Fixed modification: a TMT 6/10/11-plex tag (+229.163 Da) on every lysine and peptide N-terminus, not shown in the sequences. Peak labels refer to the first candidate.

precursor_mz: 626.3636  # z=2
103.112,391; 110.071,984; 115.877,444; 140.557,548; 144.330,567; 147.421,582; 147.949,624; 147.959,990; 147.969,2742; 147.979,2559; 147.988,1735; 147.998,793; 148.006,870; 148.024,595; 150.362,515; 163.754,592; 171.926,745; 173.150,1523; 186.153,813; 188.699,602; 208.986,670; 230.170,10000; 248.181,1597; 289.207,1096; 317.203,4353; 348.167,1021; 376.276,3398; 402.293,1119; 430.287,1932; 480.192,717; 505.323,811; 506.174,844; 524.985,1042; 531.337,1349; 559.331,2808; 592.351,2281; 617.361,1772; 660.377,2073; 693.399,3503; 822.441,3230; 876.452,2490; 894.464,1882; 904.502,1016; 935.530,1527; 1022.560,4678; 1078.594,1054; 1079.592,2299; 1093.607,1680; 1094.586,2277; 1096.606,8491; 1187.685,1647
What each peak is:
mz,ion
230.17,whole tag
289.21,a1
317.20,b1
376.28,y1
402.29,a2
430.29,b2
505.32,y2
531.34,a3
559.33,b3
592.35,y3
617.36,parent-H2O^2+
660.38,b4
693.40,y4
822.44,y5
876.45,b6
935.53,y6
Peptide: SLETSEK
Match confidence: 0.99
Lower-ranked matches: none
Modifications: only the fixed ones; Calculated mass: 1250.7124 Da; Backbone bonds with an ion: 6 of 6; Source protein: PPFIA binding protein 1 (PPFIBP1, A0A8C0Z1S3); Species: Canis lupus; Residues the ladder does not order: none

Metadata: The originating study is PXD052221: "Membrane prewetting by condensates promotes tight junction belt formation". The analysed material came from Canis lupus familiaris. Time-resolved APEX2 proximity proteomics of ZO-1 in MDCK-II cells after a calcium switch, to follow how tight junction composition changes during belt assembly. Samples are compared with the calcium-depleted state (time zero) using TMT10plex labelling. The sample: strain: MDCK-II. The digestion used trypsin. Note that the instrument was Orbitrap Fusion Lumos.